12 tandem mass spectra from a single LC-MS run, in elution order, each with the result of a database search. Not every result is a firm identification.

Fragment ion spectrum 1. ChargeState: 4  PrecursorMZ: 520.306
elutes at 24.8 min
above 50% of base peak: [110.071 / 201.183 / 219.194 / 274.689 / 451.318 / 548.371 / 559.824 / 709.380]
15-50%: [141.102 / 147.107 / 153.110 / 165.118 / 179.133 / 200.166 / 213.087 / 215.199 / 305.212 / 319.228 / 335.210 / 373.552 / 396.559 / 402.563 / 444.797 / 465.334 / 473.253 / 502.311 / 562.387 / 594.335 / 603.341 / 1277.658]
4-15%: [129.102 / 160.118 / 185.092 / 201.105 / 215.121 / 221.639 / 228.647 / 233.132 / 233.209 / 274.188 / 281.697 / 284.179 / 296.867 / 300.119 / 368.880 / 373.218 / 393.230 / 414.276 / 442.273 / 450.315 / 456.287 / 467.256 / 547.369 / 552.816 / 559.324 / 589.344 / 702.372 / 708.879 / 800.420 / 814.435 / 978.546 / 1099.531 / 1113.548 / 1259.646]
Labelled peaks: -
Proposed peptide: no reliable match

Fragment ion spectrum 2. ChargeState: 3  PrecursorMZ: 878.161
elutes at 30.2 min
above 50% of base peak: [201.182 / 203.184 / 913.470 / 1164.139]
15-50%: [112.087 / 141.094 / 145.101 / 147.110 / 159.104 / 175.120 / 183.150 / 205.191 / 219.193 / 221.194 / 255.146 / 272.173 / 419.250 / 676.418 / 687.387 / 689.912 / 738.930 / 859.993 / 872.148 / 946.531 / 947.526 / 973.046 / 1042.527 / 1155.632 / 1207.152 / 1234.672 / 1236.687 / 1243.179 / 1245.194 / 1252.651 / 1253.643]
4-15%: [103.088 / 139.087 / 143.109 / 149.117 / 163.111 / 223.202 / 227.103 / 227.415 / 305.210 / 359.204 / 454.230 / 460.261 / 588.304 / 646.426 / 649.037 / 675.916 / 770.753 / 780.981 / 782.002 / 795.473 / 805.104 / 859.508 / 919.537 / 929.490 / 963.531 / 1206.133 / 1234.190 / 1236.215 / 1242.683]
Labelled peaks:
175.120	y1
272.173	y2
359.204	y3
588.304	y5
687.387	y6
913.470	y8
1042.527	y9
1252.651	y11
419.250	b1
946.531	b5
689.912	b6²⁺
859.508	b9²⁺
255.146	y2-NH3
929.490	b5-NH3
963.531	b11-H2O²⁺
454.230	int PEVQ
112.087	immonium R-NH3
947.526	b5 M+1
1253.643	y11 M+1
Proposed peptide: [iTRAQ8plex]-NLREEK[iTRAQ8plex]PIEPEVQTSPR isolated at M+2 (very strong, 98%)
Molecular formula: C100[13C]14H192N32[15N]2O36; Calculated mass: 2629.4649 Da; Bond coverage: 10 of 16

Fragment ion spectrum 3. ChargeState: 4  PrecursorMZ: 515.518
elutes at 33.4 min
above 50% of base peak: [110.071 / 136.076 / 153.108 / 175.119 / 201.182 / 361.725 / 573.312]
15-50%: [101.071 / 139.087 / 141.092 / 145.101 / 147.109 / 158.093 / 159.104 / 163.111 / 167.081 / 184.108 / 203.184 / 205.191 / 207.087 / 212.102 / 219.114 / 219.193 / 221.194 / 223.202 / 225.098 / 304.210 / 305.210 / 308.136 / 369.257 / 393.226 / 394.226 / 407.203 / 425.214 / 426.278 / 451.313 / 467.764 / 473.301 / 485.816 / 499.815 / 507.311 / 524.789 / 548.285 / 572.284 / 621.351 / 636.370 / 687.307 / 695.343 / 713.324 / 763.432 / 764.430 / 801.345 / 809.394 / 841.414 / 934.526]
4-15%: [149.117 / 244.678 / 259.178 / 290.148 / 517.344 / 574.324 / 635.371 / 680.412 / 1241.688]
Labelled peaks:
451.313	y1
304.210	y2²⁺
361.725	y3²⁺
934.526	y5
467.764	y5²⁺
524.789	y6²⁺
573.312	y7²⁺
225.098	b2
425.214	b4
572.284	b5
687.307	b6
801.345	b7
1241.688	y8-NH3
621.351	y8-NH3²⁺
207.087	b2-H2O
308.136	b3-H2O
407.203	b4-H2O
110.071	immonium H
305.210	tag ion
Proposed peptide: HSTVFDNLPNPDDRK[iTRAQ8plex] (very strong, 99%)
Molecular formula: C82[13C]7H139N26[15N]O29; Calculated mass: 2058.0437 Da; Bond coverage: 11 of 14

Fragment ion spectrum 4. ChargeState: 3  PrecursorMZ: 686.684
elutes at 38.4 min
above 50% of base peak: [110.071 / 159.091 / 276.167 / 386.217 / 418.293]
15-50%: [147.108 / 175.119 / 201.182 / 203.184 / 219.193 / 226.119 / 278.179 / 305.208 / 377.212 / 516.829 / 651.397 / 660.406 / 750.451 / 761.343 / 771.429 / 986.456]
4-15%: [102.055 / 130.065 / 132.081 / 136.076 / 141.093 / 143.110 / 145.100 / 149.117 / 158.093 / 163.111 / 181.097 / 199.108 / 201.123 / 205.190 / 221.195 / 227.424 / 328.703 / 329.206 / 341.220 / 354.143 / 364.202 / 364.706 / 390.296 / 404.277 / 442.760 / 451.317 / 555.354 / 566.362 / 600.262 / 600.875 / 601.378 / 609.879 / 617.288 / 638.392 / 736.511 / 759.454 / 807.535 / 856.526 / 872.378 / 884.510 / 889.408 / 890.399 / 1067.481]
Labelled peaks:
175.119	y1
276.167	y2
617.288	y5
761.343	y7
889.408	y8
986.456	y9
418.293	b1
555.354	b2
278.179	b2²⁺
328.703	b3²⁺
771.429	b4
386.217	b4²⁺
884.510	b5
442.760	b5²⁺
158.093	y1-NH3
600.262	y5-NH3
872.378	y8-NH3
638.392	b3-H2O
377.212	b4-H2O²⁺
390.296	a1
226.119	int PQ
354.143	int HTD
102.055	immonium E
110.071	immonium H
159.091	immonium W
329.206	b3²⁺ M+1
Proposed peptide: [iTRAQ8plex]-LHTDLWPQGSPEDTR isolated at M+2 (very strong, 99%)
Molecular formula: C83[13C]7H138N25[15N]O29; Calculated mass: 2055.0328 Da; Bond coverage: 11 of 14

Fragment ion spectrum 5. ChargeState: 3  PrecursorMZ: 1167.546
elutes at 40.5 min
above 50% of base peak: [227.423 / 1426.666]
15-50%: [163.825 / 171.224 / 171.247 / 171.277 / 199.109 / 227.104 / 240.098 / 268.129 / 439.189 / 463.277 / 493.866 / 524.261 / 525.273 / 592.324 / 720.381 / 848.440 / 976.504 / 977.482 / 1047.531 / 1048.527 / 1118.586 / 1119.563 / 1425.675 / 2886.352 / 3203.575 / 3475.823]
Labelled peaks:
524.261	y3
1425.675	y10
463.277	b2
592.324	b3
720.381	b4
848.440	b5
976.504	b6
1047.531	b7
1118.586	b8
1048.527	b7 M+1
1426.666	y10 M+1
Proposed peptide: [iTRAQ8plex]-SAEQQQAAPEPDPSTMTPQEQQQYWYR isolated at M+2 (strong, 85%)
Molecular formula: C144[13C]7H224N41[15N]O52S; Calculated mass: 3497.6101 Da; Bond coverage: 9 of 26

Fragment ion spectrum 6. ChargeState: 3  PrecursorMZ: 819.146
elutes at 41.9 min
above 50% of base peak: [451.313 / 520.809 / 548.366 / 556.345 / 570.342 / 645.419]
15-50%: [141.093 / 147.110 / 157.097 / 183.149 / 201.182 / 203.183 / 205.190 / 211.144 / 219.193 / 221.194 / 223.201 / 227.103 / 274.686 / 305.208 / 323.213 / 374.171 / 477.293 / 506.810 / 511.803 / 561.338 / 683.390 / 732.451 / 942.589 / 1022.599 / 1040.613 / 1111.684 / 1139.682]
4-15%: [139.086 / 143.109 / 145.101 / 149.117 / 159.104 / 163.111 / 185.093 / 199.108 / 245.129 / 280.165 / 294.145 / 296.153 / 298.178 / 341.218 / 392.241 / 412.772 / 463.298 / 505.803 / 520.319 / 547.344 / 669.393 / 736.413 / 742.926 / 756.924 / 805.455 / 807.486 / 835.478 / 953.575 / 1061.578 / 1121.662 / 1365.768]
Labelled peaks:
451.313	y1
548.366	y2
274.686	y2²⁺
645.419	y3
323.213	y3²⁺
732.451	y4
942.589	y6
392.241	b1
412.772	b2²⁺
953.575	b3
477.293	b3²⁺
1040.613	b4
520.809	b4²⁺
1139.682	b5
570.342	b5²⁺
1365.768	b7
683.390	b7²⁺
756.924	b8²⁺
805.455	b9²⁺
1022.599	b4-H2O
511.803	b4-H2O²⁺
1121.662	b5-H2O
561.338	b5-H2O²⁺
1111.684	a5
157.097	int SP-CO
183.149	int PL-CO
185.093	int SP
199.108	int PE-CO
211.144	int PL
227.103	int PE
305.208	tag ion
Proposed peptide: [iTRAQ8plex]-SK[iTRAQ8plex]ESVPEFPLSPPK[iTRAQ8plex] isolated at M+1 (very strong, 99%)
Molecular formula: C92[13C]21H184N25[15N]3O31; Calculated mass: 2453.4298 Da; Bond coverage: 12 of 13

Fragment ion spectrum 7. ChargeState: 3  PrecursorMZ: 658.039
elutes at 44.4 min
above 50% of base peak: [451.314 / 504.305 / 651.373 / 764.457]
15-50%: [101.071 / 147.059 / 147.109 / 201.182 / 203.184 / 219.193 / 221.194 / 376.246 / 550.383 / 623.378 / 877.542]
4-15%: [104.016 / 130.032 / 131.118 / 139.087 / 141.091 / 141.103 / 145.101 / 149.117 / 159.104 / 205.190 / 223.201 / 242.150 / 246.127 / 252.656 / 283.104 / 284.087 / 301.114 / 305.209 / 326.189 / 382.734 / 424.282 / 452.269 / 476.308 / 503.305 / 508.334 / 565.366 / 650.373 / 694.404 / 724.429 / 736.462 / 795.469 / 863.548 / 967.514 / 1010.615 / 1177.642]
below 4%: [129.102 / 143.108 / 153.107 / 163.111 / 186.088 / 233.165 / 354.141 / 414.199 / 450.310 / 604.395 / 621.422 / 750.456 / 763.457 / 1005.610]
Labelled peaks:
451.314	y1
550.383	y2
724.429	y3
795.469	y4
967.514	y6
376.246	b1
504.305	b2
651.373	b3
764.457	b4
877.542	b5
1177.642	b8
476.308	a2
623.378	a3
736.462	a4
186.088	int QG
242.150	int LQ
301.114	int QGD
414.199	int LQGD
101.071	immonium Q
305.209	tag ion
Proposed peptide: [iTRAQ8plex]-AQFILQGDAC[Propionamide]VK[iTRAQ8plex] (moderate, 75%)

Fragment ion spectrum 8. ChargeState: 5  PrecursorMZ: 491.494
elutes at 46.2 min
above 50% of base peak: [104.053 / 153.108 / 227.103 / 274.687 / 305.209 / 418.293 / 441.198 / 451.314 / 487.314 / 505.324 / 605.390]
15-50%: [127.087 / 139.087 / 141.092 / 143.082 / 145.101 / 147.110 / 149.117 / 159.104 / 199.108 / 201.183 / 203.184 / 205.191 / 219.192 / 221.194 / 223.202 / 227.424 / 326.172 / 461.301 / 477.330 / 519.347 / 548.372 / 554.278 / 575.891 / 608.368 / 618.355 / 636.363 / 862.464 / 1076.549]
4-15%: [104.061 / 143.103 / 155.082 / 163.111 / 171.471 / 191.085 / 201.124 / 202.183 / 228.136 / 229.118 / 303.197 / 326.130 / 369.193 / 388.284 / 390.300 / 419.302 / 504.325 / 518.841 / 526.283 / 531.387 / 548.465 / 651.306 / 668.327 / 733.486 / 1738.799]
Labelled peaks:
451.314	y1
548.372	y2
274.687	y2²⁺
605.390	y3
303.197	y3²⁺
519.347	y4²⁺
575.891	y5²⁺
418.293	b1
505.324	b2
636.363	b3
862.464	b5
1076.549	b7
487.314	b2-H2O
618.355	b3-H2O
390.300	a1
477.330	a2
608.368	a3
127.087	int GP-CO
155.082	int GP
199.108	int PE-CO
201.124	int EV-CO
227.103	int PE
229.118	int EV
441.198	int PEVD
554.278	int PEVDL
104.053	immonium M
305.209	tag ion
Proposed peptide: [iTRAQ8plex]-ISMPEVDLNLK[iTRAQ8plex]GPK[iTRAQ8plex] (strong, 85%)
Molecular formula: C89[13C]21H189N26[15N]3O30S; Calculated mass: 2452.4491 Da; Bond coverage: 10 of 13

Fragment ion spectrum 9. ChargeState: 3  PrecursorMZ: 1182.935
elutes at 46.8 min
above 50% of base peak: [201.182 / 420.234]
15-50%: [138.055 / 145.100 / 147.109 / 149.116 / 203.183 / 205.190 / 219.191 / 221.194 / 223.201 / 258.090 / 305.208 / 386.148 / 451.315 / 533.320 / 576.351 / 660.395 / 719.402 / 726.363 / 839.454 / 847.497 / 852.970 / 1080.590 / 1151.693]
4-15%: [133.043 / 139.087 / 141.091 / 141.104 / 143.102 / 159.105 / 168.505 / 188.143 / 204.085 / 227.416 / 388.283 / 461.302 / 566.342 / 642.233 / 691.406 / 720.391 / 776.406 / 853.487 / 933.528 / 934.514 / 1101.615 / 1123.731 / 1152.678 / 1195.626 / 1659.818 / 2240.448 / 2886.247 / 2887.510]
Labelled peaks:
451.315	y1
566.342	y2
726.363	y3
839.454	y4
1080.590	y7
1195.626	y8
420.234	b1
533.320	b2
719.402	b3
1151.693	b4
576.351	b4²⁺
660.395	b6²⁺
852.970	b9²⁺
934.514	y5-H2O
691.406	a3
258.090	int PC[Carbamidomethyl]
386.148	int PC[Carbamidomethyl]Q
133.043	immonium C(cam)
305.208	tag ion
Proposed peptide: [iTRAQ8plex]-DIWK[iTRAQ8plex]PAPC[Carbamidomethyl]QIC[Carbamidomethyl]VC[Carbamidomethyl]DN[Deamidated]GAILC[Carbamidomethyl]DK[iTRAQ8plex] (strong, 90%)
Molecular formula: C132[13C]21H248N39[15N]3O45S4; Calculated mass: 3545.7907 Da; Bond coverage: 12 of 21

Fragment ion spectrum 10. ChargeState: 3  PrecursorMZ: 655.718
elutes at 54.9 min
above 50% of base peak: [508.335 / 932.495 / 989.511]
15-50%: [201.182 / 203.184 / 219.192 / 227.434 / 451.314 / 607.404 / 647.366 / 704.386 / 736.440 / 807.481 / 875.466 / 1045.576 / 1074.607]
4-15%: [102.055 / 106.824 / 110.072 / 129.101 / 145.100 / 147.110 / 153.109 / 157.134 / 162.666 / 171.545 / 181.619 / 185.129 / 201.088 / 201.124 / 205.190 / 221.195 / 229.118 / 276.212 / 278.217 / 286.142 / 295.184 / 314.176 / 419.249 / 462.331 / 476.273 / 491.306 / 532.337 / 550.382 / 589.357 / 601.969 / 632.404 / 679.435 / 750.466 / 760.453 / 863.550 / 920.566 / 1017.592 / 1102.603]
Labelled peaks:
451.314	y1
550.382	y2
736.440	y3
807.481	y4
920.566	y5
419.249	b1
532.337	b2
647.366	b3
760.453	b4
875.466	b5
932.495	b6
1045.576	b7
201.124	int LD-CO
229.118	int LD
Proposed peptide: [iTRAQ8plex]-NLDLDGIIAE[Carbamidomethyl]VK[iTRAQ8plex] (moderate, 70%)

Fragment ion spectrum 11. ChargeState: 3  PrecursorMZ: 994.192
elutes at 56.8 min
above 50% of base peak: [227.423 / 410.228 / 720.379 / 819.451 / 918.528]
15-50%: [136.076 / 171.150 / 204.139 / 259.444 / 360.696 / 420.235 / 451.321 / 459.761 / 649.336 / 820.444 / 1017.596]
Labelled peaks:
451.321	y1
420.235	b1
649.336	b4
720.379	b5
819.451	b6
918.528	b7
1017.596	b8
136.076	immonium Y
Proposed peptide: [iTRAQ8plex]-DSAAAVVVYDITN[Deamidated]VNSFQQTTK[iTRAQ8plex] (weak, 40%); alternatively [iTRAQ8plex]-DSAAAVVVYDITNVN[Deamidated]SFQQTTK[iTRAQ8plex] (very weak, 30%); alternatively [iTRAQ8plex]-DSAAAVVVYDITNVNSFQ[Deamidated]QTTK[iTRAQ8plex] (very weak, 10%); alternatively [iTRAQ8plex]-DSAAAVVVYDITNVNSFQQTTK[iTRAQ8plex] isolated at M+1 (very weak, 5%)

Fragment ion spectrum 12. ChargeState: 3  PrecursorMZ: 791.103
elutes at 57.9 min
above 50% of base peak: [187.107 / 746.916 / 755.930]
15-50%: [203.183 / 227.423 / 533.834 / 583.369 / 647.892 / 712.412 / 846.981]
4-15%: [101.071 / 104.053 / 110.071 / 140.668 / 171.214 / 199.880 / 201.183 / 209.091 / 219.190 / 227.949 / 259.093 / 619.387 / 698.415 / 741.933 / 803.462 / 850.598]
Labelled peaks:
187.107	y2
850.598	b2
533.834	b4²⁺
583.369	b5²⁺
647.892	b6²⁺
712.412	b7²⁺
755.930	b8²⁺
746.916	b8-H2O²⁺
803.462	b9-H2O²⁺
846.981	b10-H2O²⁺
259.093	int EE
101.071	immonium Q
104.053	immonium M
Proposed peptide: [iTRAQ8plex]-K[iTRAQ8plex]LSEVEESISTLMQPA isolated at M+1 (strong, 85%); alternatively [iTRAQ8plex]-K[iTRAQ8plex]LSEVEESISTLMQ[Deamidated]PA (very weak, 5%)
Molecular formula: C89[13C]14H176N24[15N]2O34S; Calculated mass: 2369.2973 Da; Bond coverage: 7 of 15

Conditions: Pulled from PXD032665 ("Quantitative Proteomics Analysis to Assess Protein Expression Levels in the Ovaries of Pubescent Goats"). The sample was prepared from Capra hircus. Experimental condition: strain: Anhui white goat; material: ovary; itraq mix: prepubertal and pubertal ovaries. Digestion of the proteins employed trypsin. Acquired on Q Exactive HF.